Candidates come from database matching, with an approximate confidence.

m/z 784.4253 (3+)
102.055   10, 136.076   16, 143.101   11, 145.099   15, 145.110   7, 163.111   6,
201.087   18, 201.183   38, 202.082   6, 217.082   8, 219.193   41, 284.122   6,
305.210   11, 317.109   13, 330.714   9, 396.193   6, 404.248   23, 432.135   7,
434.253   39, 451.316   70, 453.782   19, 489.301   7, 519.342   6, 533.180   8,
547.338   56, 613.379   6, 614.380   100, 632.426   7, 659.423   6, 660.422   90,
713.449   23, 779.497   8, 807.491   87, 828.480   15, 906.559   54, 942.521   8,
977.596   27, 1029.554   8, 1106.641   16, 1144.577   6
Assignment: [iTRAQ8plex]-EIIFVAETDSNDVYK[iTRAQ8plex], 99%
Elemental formula: C92[13C]14H167N23[15N]2O34; Error: +1.0 ppm; Intensity explained: 77%; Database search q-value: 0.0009; Residues whose order the peaks leave open: none
Assigned peaks: y1 (451.316); y2 (614.380); y3 (713.449); y4 (828.480); y5 (942.521); y6 (1029.554); y7 (1144.577); b1 (434.253); b2 (547.338); b3 (660.422); b4 (807.491); b5 (906.559); b6 (977.596); b7 (1106.641); a2 (519.342); a3 (632.426); a4 (779.497); internal AE (201.087); internal SN (202.082); internal TD (217.082); internal DSN (317.109); internal DSND (432.135); immonium E (102.055); immonium Y (136.076); intact tag (305.210)

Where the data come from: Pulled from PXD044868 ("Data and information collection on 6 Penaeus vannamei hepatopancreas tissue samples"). The sample material stems from Penaeus vannamei. The sample: material: hepatopancreas; treatment: white spot syndrome virus infection; time: 12 h post infection. Digestion: trypsin. The instrument used was Q Exactive HF.